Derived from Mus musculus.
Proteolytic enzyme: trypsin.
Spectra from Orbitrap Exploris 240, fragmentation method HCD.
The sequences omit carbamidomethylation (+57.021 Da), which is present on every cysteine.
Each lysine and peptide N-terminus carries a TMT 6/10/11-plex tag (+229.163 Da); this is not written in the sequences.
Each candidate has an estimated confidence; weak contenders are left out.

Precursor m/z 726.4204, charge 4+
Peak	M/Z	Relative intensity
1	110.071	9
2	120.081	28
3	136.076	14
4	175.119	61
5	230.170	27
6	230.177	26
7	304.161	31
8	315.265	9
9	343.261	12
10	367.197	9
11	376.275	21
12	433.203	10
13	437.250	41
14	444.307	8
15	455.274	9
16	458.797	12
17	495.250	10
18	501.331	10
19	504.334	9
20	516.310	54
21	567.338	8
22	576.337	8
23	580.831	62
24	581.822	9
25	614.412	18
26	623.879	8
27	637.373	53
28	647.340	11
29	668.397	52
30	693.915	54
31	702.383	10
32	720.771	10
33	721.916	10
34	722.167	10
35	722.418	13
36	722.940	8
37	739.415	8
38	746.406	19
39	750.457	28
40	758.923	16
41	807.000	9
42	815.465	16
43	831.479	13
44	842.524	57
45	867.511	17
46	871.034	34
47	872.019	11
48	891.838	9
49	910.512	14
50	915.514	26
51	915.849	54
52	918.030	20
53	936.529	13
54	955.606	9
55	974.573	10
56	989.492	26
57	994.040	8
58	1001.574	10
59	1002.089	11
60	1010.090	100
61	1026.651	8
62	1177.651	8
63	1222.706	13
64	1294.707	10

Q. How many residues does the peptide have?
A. Residue count: 18.

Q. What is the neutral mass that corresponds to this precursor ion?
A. 2901.652 Da, from (m/z − 1.00728) × 4.

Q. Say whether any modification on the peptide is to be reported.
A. No reportable modification.

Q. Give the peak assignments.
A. 175.12 = y(1); 304.16 = y(2); 433.20 = y(3); 702.38 = y(9)^2; 758.92 = y(10)^2; 815.47 = y(11)^2; 936.53 = y(13)^2; 994.04 = y(14)^2; 458.80 = b(4)^2; 516.31 = b(5)^2; 580.83 = b(6)^2; 637.37 = b(7)^2; 693.92 = b(8)^2; 750.46 = b(9)^2; 807.00 = b(10)^2; 721.92 = p-H2O^4; 722.17 = p-NH3^4; 230.17 = whole tag; 722.42 = p-NH3^4 M+1

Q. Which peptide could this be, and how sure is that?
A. SKLEDEILLLEEKLEEER, 99%

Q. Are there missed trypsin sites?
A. 2 (after K2 and K13).

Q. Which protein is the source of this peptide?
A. Melanoma inhibitory activity protein 2 (Mia2, Q91ZV0), residues 736 to 753.

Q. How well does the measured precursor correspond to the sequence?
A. The calculated m/z is 726.4203, so the error is +0.2 ppm.

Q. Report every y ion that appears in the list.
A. y1, y2, y3, y9, y10, y11, y13 and y14.